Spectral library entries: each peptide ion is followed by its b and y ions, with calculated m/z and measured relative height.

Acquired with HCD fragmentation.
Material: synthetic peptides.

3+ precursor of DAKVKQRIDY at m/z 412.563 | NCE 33
moz 182.0812 intensity 88 label y1, moz 187.0713 intensity 24 label b2, moz 271.6685 intensity 2 label b5^2+, moz 297.1081 intensity 27 label y2, moz 315.1663 intensity 16 label b3, moz 335.6978 intensity 1 label b6^2+, moz 347.6796 intensity 2 label y5^2+, moz 411.7271 intensity 37 label y6^2+,
moz 413.7483 intensity 32 label b7^2+, moz 414.2347 intensity 40 label b4, moz 461.2613 intensity 51 label y7^2+, moz 470.2903 intensity 69 label b8^2+, moz 525.3087 intensity 100 label y8^2+, moz 527.8038 intensity 42 label b9^2+, moz 542.3297 intensity 2 label b5, moz 560.8273 intensity 46 label y9^2+,
moz 566.2933 intensity 32 label y4, moz 694.3519 intensity 57 label y5, moz 822.4468 intensity 50 label y6, moz 921.5153 intensity 28 label y7

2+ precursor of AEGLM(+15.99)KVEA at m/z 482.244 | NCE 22
moz 201.0870 intensity 100 label b2, moz 219.0975 intensity 10 label y2, moz 258.1085 intensity 8 label b3, moz 371.1925 intensity 4 label b4, moz 373.1993 intensity 5 label b7^2+, moz 382.2046 intensity 12 label y7^2+, moz 437.7206 intensity 30 label b8^2+, moz 446.2609 intensity 6 label y4,
moz 446.7259 intensity 8 label y8^2+, moz 518.2279 intensity 2 label b5, moz 593.2963 intensity 10 label y5, moz 646.3229 intensity 2 label b6, moz 706.3804 intensity 2 label y6, moz 745.3913 intensity 14 label b7, moz 763.4019 intensity 27 label y7, moz 874.4339 intensity 4 label b8

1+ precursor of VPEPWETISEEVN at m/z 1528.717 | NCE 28
moz 326.1711 intensity 7 label b3, moz 609.3031 intensity 35 label b5, moz 738.3457 intensity 54 label b6, moz 791.3781 intensity 6 label y7, moz 839.3934 intensity 38 label b7, moz 952.4775 intensity 76 label b8, moz 1039.5095 intensity 25 label b9, moz 1168.5521 intensity 35 label b10,
moz 1203.5529 intensity 45 label y10, moz 1297.5947 intensity 100 label b11, moz 1396.6631 intensity 72 label b12, moz 1429.6482 intensity 8 label y12

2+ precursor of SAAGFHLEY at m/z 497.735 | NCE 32
moz 159.0764 intensity 100 label b2, moz 182.0812 intensity 27 label y1, moz 230.1135 intensity 10 label b3, moz 286.1348 intensity 1 label b6^2+, moz 287.1350 intensity 1 label b4, moz 418.7005 intensity 3 label y7^2+, moz 424.2078 intensity 2 label y3, moz 561.2667 intensity 23 label y4,
moz 571.2623 intensity 6 label b6, moz 684.3464 intensity 6 label b7, moz 708.3351 intensity 7 label y5, moz 765.3566 intensity 29 label y6, moz 813.3890 intensity 9 label b8, moz 836.3937 intensity 61 label y7, moz 907.4308 intensity 6 label y8

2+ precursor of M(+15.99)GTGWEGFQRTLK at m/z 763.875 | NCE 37
moz 147.1128 intensity 43 label y1, moz 205.0641 intensity 65 label b2, moz 260.1969 intensity 11 label y2, moz 306.1118 intensity 15 label b3, moz 361.2445 intensity 9 label y3, moz 363.1333 intensity 8 label b4, moz 517.3456 intensity 13 label y4, moz 645.4042 intensity 12 label y5,
moz 690.3569 intensity 4 label y12^2+, moz 792.4727 intensity 11 label y6, moz 849.4941 intensity 100 label y7, moz 978.5367 intensity 65 label y8, moz 1164.6160 intensity 23 label y9, moz 1221.6375 intensity 42 label y10, moz 1322.6852 intensity 9 label y11, moz 1379.7067 intensity 11 label y12

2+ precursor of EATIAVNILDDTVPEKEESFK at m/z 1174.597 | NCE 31
moz 147.1128 intensity 3 label y1, moz 201.0870 intensity 5 label b2, moz 294.1812 intensity 6 label y2, moz 302.1347 intensity 22 label b3, moz 381.2133 intensity 9 label y3, moz 415.2187 intensity 11 label b4, moz 486.2558 intensity 27 label b5, moz 510.2558 intensity 9 label y4,
moz 585.3243 intensity 10 label b6, moz 639.2985 intensity 10 label y5, moz 699.3672 intensity 10 label b7, moz 712.3330 intensity 1 label y12^2+, moz 767.3934 intensity 15 label y6, moz 812.4512 intensity 12 label b8, moz 825.4171 intensity 3 label y14^2+, moz 882.4385 intensity 7 label y15^2+,
moz 896.4360 intensity 3 label y7, moz 925.5353 intensity 1 label b9, moz 931.9727 intensity 5 label y16^2+, moz 967.4913 intensity 9 label y17^2+, moz 993.4888 intensity 100 label y8, moz 1024.0333 intensity 3 label y18^2+, moz 1074.5571 intensity 3 label y19^2+, moz 1092.5571 intensity 9 label y9,
moz 1193.6049 intensity 14 label y10, moz 1256.6368 intensity 1 label b12, moz 1308.6318 intensity 13 label y11, moz 1423.6587 intensity 20 label y12, moz 1536.7428 intensity 20 label y13, moz 1649.8269 intensity 4 label y14, moz 1763.8698 intensity 8 label y15, moz 1862.9382 intensity 3 label y16

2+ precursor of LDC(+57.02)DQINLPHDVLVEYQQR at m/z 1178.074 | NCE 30
moz 175.1190 intensity 7 label y1, moz 303.1775 intensity 4 label y2, moz 389.1489 intensity 5 label b3, moz 431.2361 intensity 7 label y3, moz 504.1759 intensity 9 label b4, moz 594.2994 intensity 21 label y4, moz 632.2344 intensity 23 label b5, moz 692.3544 intensity 8 label y11^2+,
moz 723.3420 intensity 21 label y5, moz 745.3185 intensity 12 label b6, moz 748.8964 intensity 1 label y12^2+, moz 805.9179 intensity 2 label y13^2+, moz 822.4105 intensity 15 label y6, moz 859.3615 intensity 14 label b7, moz 862.4600 intensity 3 label y14^2+, moz 926.4892 intensity 6 label y15^2+,
moz 935.4945 intensity 17 label y7, moz 972.4455 intensity 17 label b8, moz 984.0027 intensity 2 label y16^2+, moz 1034.5629 intensity 17 label y8, moz 1064.0181 intensity 5 label y17^2+, moz 1149.5898 intensity 13 label y9, moz 1206.5571 intensity 2 label b10, moz 1286.6488 intensity 8 label y10,
moz 1321.5841 intensity 3 label b11, moz 1383.7015 intensity 100 label y11, moz 1420.6526 intensity 4 label b12, moz 1496.7856 intensity 9 label y12, moz 1533.7366 intensity 2 label b13, moz 1610.8285 intensity 11 label y13, moz 1632.8051 intensity 1 label b14, moz 1723.9126 intensity 3 label y14

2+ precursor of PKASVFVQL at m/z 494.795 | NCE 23
moz 132.1019 intensity 25 label y1, moz 226.1550 intensity 10 label b2, moz 242.1499 intensity 29 label b5^2+, moz 260.1605 intensity 50 label y2, moz 297.1921 intensity 2 label b3, moz 315.6841 intensity 4 label b6^2+, moz 359.2289 intensity 11 label y3, moz 365.2183 intensity 18 label b7^2+,
moz 384.2242 intensity 5 label b4, moz 429.2476 intensity 79 label b8^2+, moz 483.2926 intensity 17 label b5, moz 506.2973 intensity 9 label y4, moz 605.3657 intensity 1 label y5, moz 630.3610 intensity 50 label b6, moz 692.3978 intensity 2 label y6, moz 729.4294 intensity 100 label b7,
moz 763.4349 intensity 2 label y7, moz 857.4880 intensity 37 label b8, moz 891.5298 intensity 3 label y8

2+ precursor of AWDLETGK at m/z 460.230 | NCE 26
moz 204.1343 intensity 3 label y2, moz 258.1237 intensity 31 label b2, moz 305.1819 intensity 8 label y3, moz 373.1506 intensity 6 label b3, moz 424.7111 intensity 8 label y7^2+, moz 434.2245 intensity 5 label y4, moz 547.3086 intensity 14 label y5, moz 662.3356 intensity 100 label y6,
moz 848.4149 intensity 7 label y7